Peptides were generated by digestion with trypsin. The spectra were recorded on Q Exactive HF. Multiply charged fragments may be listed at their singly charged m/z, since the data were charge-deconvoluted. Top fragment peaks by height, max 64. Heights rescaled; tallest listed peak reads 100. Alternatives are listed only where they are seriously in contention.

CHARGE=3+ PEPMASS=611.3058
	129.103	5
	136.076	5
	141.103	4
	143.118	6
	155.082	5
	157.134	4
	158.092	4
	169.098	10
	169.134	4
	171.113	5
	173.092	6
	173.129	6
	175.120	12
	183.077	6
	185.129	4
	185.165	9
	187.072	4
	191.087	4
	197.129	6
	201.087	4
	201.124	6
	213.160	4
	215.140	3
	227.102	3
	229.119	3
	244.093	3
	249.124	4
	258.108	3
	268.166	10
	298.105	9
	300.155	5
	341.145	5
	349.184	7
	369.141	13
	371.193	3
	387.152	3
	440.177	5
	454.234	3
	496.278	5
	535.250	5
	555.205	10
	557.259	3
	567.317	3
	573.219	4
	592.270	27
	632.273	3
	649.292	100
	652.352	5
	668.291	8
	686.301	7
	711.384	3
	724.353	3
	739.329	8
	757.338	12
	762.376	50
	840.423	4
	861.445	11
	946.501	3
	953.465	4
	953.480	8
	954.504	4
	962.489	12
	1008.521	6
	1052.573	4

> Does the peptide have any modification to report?
Nope.

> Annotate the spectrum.
143.12 int(LG-CO)
157.13 int(LA-CO)
158.09 y1-NH3+
171.11 int(LG)
173.09 a2+
173.13 int(TV-CO)
175.12 y1+
183.08 b2-H2O+
185.13 int(LA)
185.17 int(VL-CO)
187.07 int(AD)
197.13 int(LT-H2O)
201.09 b2+
201.12 int(TV)
213.16 int(VL)
215.14 int(LT)
229.12 int(DL)
244.09 int(GGE)
258.11 int(ADA)
298.11 b3-H2O+
300.16 int(ADL)
349.18 y3+
369.14 b4-H2O+
371.19 int(AADL)
387.15 b4+
440.18 b5-H2O+
535.25 y5+
555.21 b6-H2O+
573.22 b6+
592.27 y6+
649.29 y7+
668.29 b7-H2O+
686.30 b7+
739.33 b8-H2O+
757.34 b8+
762.38 y8+
861.45 y9+
953.47 b10-H2O+
962.49 y10+

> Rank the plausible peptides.
EADAADLALTVLGGGESSR
ID confidence: high, 99%
Other candidates: none